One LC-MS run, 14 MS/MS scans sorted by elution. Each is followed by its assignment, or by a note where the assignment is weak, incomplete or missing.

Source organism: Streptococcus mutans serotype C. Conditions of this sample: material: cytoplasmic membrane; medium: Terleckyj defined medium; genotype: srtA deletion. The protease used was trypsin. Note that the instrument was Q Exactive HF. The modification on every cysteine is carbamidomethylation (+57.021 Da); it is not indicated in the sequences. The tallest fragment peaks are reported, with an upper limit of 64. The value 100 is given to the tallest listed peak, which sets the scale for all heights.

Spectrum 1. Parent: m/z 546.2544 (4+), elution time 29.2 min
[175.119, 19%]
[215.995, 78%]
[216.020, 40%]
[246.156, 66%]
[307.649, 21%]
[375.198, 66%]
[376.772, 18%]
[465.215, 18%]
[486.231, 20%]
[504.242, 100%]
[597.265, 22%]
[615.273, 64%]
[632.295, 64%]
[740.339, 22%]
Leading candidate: VSAYHYAHYTSAAGAQEEAR
Reliability: very likely, 90%
Mods: none; Elemental formula: C95H136N28O32
Peak labels: y(1) (175.12) | y(2) (246.16) | y(5)-H2O^2 (307.65) | y(3) (375.20) | b(8)^2 (465.22) | y(4)-H2O (486.23) | y(4) (504.24) | b(10)^2 (597.27) | y(5)-NH3 (615.27) | y(5) (632.30) | b(14)^2 (740.34)

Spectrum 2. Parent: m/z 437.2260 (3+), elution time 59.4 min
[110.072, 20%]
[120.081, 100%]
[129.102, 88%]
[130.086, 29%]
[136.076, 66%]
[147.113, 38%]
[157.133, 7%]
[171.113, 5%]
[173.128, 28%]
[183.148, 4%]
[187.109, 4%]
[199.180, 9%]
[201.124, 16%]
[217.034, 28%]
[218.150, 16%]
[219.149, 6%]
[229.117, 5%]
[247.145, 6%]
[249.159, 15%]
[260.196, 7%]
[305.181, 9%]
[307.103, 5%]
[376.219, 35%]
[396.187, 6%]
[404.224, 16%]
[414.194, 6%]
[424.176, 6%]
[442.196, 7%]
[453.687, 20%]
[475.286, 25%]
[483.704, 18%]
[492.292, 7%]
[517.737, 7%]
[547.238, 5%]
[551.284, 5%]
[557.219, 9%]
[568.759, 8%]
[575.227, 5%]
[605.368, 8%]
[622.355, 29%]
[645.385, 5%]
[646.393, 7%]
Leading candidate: EGSSVDIFVASAK
Reliability: near certain, 99%
Mods: none; Elemental formula: C57H92N14O21; Source protein: Serine/threonine-protein kinase StkP (pknB, A0AAX1K050); Taxon: Streptococcus mutans
Peak labels: F immonium (120.08) | y(1)-H2O (129.10) | y(1)-NH3 (130.09) | y(1) (147.11) | int(VA) (171.11) | int(SV) (187.11) | y(2)-NH3 (201.12) | y(2) (218.15) | int(FV-CO) (219.15) | int(DI) (229.12) | int(FV) (247.15) | y(3) (305.18) | y(4) (376.22) | b(5)-H2O (442.20) | y(5) (475.29) | a(6) (547.24) | b(6)-H2O (557.22) | b(6) (575.23) | y(6) (622.36)

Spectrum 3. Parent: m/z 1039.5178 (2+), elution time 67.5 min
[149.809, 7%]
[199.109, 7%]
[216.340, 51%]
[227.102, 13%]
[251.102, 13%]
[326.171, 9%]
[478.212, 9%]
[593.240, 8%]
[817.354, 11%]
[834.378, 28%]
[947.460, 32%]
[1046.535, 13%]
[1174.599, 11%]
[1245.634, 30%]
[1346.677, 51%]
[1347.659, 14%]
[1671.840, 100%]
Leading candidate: DYKPEVTAQVIQLDSEDK
Reliability: near certain, 99%
Mods: none; Elemental formula: C90H144N22O34; Source protein: Foldase protein PrsA (prsA, Q8CVC6); Taxon: Streptococcus mutans
Peak labels: int(PE-CO) (199.11) | int(PE) (227.10) | a(2) (251.10) | int(PEV) (326.17) | y(4) (478.21) | y(5) (593.24) | y(7)-NH3 (817.35) | y(7) (834.38) | y(8) (947.46) | y(9) (1046.54) | y(10) (1174.60) | y(11) (1245.63) | y(12) (1346.68) | y(15) (1671.84)

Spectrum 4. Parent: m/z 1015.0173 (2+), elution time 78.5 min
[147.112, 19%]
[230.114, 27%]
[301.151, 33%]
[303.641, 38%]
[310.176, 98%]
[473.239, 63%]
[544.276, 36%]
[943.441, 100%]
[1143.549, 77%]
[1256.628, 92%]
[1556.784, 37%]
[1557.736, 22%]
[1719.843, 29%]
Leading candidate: GVLDRDTADSLITQAYYK
Reliability: very likely, 90%
Mods: none; Elemental formula: C89H141N23O31; Source protein: TcaA 4th domain-containing protein (IGS65_005415, A0AAX1JZY9); Taxon: Streptococcus mutans
Peak labels: y(1) (147.11) | int(TQ) (230.11) | int(TQA) (301.15) | y(2) (310.18) | y(3) (473.24) | y(4) (544.28) | b(9) (943.44) | b(11) (1143.55) | b(12) (1256.63) | b(15) (1556.78) | b(16) (1719.84)

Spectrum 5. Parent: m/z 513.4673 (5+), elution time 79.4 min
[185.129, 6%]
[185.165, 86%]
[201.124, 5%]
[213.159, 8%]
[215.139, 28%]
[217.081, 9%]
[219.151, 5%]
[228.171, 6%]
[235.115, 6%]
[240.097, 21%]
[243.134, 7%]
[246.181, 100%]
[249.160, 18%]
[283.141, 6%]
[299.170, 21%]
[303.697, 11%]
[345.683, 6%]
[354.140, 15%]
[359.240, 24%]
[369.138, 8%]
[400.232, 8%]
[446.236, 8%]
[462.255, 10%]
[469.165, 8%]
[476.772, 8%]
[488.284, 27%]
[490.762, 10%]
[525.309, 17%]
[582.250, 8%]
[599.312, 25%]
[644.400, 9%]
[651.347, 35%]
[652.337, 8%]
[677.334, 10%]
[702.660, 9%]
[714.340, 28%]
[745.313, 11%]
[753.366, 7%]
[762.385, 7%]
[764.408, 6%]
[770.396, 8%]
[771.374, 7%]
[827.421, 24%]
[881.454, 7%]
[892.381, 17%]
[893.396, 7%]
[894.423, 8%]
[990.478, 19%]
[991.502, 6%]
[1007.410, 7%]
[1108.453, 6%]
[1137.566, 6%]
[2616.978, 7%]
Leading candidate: VIEQEIRDKVTDFYLDHTDVK
Reliability: very likely, 90%
Mods: none; Elemental formula: C114H179N29O38; Source protein: ATP-dependent Clp protease ATP-binding subunit (IGS65_003420, A0AAX1K4C1); Taxon: Streptococcus mutans
Peak labels: a(2) (185.17) | b(2) (213.16) | y(2)-H2O (228.17) | y(2) (246.18) | int(DHT) (354.14) | int(RDK) (400.23) | y(4) (462.26) | int(DHTD) (469.17) | y(6) (714.34) | y(7) (827.42) | y(8) (990.48) | y(9) (1137.57)

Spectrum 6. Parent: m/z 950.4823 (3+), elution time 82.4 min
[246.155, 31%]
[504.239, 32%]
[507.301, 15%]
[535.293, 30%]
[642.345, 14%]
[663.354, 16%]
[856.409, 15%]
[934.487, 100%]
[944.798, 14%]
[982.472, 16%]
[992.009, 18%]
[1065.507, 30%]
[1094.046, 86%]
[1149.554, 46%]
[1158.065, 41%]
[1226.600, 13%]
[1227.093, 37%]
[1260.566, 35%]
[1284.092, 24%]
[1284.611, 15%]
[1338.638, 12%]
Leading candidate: AVLNHQGFDAGPLRLPLVACTDEEAR
Reliability: very likely, 90%
Mods: only the fixed ones; Elemental formula: C123H197N37O39S; Source protein: 4-hydroxy-tetrahydrodipicolinate synthase (dapA, Q8DUE5); Taxon: Streptococcus mutans
Peak labels: y(2) (246.16) | y(4) (504.24) | a(5) (507.30) | b(5) (535.29) | b(6) (663.35) | y(17)^2 (934.49) | prec-NH3^3 (944.80) | b(9) (982.47) | y(18)^2 (992.01) | y(20)^2 (1094.05) | y(21)-NH3^2 (1149.55) | y(21)^2 (1158.07) | y(22)^2 (1226.60) | y(11) (1260.57)

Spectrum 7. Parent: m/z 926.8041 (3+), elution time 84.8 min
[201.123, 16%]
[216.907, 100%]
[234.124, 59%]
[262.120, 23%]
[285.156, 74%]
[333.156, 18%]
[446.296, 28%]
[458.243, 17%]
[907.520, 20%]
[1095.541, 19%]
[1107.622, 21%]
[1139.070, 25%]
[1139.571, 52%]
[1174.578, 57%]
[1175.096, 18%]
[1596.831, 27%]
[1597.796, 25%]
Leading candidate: GINFASTNYTIDMDKTVAFKDTVVK
Reliability: toss-up, 60%
Next best: other - toss-up, 40%
Peak labels: b(3) (285.16) | int(NFA) (333.16) | y(4) (446.30) | y(8) (907.52) | y(10) (1107.62) | y(14) (1596.83)

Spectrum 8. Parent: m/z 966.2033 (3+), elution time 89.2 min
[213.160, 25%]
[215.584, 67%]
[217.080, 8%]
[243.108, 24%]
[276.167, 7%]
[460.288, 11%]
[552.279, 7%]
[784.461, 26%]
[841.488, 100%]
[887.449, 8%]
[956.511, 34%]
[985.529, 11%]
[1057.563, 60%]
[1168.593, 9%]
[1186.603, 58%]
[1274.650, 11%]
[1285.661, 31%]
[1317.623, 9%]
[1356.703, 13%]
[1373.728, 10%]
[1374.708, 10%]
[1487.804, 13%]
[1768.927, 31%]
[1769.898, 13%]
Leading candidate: VLTAQNIM[+15.9949]IKPLTTAVETDGPQVALTR
Reliability: very likely, 90%
Mods: oxidation on M8; Elemental formula: C126H218N34O41S; Source protein: Quaternary amine transport ATP-binding protein (IGS65_002935, A0AAX1K3U8); Taxon: Streptococcus mutans
Peak labels: b(2) (213.16) | int(TD) (217.08) | int(QN) (243.11) | y(2) (276.17) | y(4) (460.29) | y(7) (784.46) | y(8) (841.49) | b(8) (887.45) | y(9) (956.51) | y(10) (1057.56) | y(11)-H2O (1168.59) | y(11) (1186.60) | y(12) (1285.66) | y(13) (1356.70) | y(17) (1768.93)

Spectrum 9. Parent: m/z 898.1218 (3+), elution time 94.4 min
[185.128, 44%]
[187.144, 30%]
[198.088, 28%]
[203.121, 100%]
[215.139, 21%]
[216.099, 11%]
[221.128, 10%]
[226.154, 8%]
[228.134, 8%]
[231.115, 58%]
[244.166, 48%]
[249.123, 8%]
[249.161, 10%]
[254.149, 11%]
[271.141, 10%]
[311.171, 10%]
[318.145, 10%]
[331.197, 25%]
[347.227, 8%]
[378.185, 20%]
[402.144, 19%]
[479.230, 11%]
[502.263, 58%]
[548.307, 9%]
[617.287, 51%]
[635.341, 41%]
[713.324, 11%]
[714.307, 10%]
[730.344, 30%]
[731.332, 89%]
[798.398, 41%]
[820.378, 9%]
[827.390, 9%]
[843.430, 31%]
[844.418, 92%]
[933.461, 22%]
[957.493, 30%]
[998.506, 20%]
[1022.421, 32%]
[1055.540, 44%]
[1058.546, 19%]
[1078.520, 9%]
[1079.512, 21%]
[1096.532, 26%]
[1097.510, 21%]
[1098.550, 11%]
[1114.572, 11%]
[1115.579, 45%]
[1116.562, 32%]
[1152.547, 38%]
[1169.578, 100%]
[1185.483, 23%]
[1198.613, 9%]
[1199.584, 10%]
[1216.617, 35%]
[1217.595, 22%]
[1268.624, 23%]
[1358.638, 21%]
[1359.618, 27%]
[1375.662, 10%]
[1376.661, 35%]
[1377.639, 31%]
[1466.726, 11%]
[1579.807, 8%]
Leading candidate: IAVGTFENTYINTVNGVTYSSNTVK
Reliability: very likely, 90%
Mods: none; Elemental formula: C119H186N30O41
Peak labels: b(2) (185.13) | int(AVG) (228.13) | int(VNG) (271.14) | y(3) (347.23) | y(5) (548.31) | y(6) (635.34) | y(7) (798.40) | b(9) (933.46) | y(9) (998.51) | y(10) (1055.54) | b(10)-H2O (1078.52) | b(10)-NH3 (1079.51) | b(10) (1096.53) | y(11)-NH3 (1152.55) | y(11) (1169.58) | y(12) (1268.62) | y(14)-NH3 (1466.73) | y(15)-NH3 (1579.81)

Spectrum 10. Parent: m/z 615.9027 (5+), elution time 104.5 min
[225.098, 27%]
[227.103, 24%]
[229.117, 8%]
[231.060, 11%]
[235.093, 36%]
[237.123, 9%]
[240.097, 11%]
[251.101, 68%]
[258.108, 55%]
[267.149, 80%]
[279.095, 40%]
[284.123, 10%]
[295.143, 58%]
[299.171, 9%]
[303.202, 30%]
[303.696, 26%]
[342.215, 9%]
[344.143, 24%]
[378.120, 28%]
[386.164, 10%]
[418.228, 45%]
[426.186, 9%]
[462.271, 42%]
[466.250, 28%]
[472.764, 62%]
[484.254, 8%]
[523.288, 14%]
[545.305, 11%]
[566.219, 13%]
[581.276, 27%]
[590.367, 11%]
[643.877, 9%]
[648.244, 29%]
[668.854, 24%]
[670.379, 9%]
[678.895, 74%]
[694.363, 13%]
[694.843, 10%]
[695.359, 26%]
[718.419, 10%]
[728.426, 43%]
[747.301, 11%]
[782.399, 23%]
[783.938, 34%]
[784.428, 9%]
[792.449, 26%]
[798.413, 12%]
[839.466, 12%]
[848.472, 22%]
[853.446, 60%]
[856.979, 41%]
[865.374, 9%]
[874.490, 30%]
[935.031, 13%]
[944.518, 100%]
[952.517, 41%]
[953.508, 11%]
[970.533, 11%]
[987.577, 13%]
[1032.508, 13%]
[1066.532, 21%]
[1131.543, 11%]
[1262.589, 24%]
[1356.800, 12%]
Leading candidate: FFMVDKQGLLFDDMDDLTPEQKPFAK
Reliability: very likely, 90%
Mods: none; Elemental formula: C141H211N31O42S2; Source protein: Malolactic enzyme (IGS65_008360, A0AAX1K1Q5); Taxon: Streptococcus mutans
Peak labels: a(2) (267.15) | b(2) (295.14) | int(QGL) (299.17) | int(DDL) (344.14) | b(3) (426.19) | y(4) (462.27) | y(8)^2 (472.76) | y(9)^2 (523.29) | y(5) (590.37) | y(12)^2 (694.84) | y(6) (718.42) | y(8) (944.52) | b(9) (1066.53)
Probably co-isolated: MMDAAAGVEQVAANIIKEAKDGVK, 4+, precursor 615.57. Ions: y(3) (303.20) | y(4) (418.23) | b(7) (648.24) | y(9) (987.58)

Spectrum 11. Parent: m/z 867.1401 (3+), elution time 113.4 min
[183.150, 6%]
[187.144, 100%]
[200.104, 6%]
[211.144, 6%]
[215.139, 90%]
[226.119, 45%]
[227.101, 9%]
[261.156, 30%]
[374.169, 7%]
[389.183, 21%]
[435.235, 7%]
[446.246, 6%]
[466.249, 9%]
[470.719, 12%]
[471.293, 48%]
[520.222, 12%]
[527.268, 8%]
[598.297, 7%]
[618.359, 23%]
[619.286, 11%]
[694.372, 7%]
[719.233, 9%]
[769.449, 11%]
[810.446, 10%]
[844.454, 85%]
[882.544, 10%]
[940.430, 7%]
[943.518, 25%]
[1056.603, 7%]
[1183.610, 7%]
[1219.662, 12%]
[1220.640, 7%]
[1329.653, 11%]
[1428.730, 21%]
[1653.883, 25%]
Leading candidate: TLLPQYMVPSHIYIVPEFPINK
Reliability: very likely, 90%
Mods: none; Elemental formula: C125H191N27O31S; Source protein: Bacitracin synthetase 1 BacA (bacA1, Q8DTJ5); Taxon: Streptococcus mutans
Peak labels: int(LP-CO) (183.15) | a(2) (187.14) | int(LP) (211.14) | b(2) (215.14) | int(PQ) (226.12) | int(PE) (227.10) | y(2) (261.16) | int(PEF) (374.17) | int(PQY) (389.18) | int(PSHI) (435.24) | y(4) (471.29) | int(PQYM) (520.22) | int(PSHIY) (598.30) | y(5) (618.36) | int(PQYMV) (619.29) | y(7) (844.45) | y(8) (943.52) | y(9) (1056.60) | y(10) (1219.66) | y(14) (1653.88)

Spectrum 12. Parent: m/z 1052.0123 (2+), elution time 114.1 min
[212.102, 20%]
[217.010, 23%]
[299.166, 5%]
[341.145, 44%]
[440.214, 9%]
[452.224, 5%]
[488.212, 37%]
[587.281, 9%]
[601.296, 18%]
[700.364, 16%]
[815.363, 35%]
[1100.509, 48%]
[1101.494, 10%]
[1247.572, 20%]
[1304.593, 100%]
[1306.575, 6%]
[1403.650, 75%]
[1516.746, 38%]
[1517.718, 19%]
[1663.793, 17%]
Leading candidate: VPNEFIVGFGLDYAENYR
Reliability: very likely, 90%
Mods: none; Elemental formula: C98H139N23O29; Source protein: Hypoxanthine-guanine phosphoribosyltransferase (hpt, Q8DWM8); Taxon: Streptococcus mutans
Peak labels: int(PN) (212.10) | int(PNE) (341.15) | b(4) (440.21) | y(3) (452.22) | int(PNEF) (488.21) | b(5) (587.28) | int(PNEFI) (601.30) | b(6) (700.36) | y(6) (815.36) | y(9) (1100.51) | y(10) (1247.57) | y(11) (1304.59) | y(12) (1403.65) | y(13) (1516.75) | y(14) (1663.79)

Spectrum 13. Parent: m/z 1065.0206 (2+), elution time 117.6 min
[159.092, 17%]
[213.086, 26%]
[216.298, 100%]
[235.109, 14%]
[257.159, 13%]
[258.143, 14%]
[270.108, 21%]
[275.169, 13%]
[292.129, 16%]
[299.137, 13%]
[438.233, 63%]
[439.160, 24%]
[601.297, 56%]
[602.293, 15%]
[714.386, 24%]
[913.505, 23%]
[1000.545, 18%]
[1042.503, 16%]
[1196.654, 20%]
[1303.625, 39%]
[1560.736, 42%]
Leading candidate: WGPDLSGINFNDVIYYQK
Reliability: very likely, 90%
Mods: none; Elemental formula: C100H141N23O29; Source protein: FeS assembly protein SufB (SMU_1293c, Q8DTP0); Taxon: Streptococcus mutans
Peak labels: W immonium (159.09) | int(PD) (213.09) | y(2)-H2O (257.16) | y(2)-NH3 (258.14) | int(GPD) (270.11) | y(2) (275.17) | int(YQ) (292.13) | y(3) (438.23) | y(4) (601.30) | y(5) (714.39) | y(8) (1042.50) | y(10) (1303.63)

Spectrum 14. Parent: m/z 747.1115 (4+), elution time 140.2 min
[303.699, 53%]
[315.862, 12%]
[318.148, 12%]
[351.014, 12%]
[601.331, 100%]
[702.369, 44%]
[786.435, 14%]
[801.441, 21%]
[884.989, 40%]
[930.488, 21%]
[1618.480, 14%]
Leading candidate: ILTLEESLEFLNDDEYMEVTPESIR
Reliability: toss-up, 60%
Next best: other - toss-up, 40%
Peak labels: y(5) (601.33) | y(6) (702.37) | b(7) (786.44) | y(7) (801.44) | y(8) (930.49)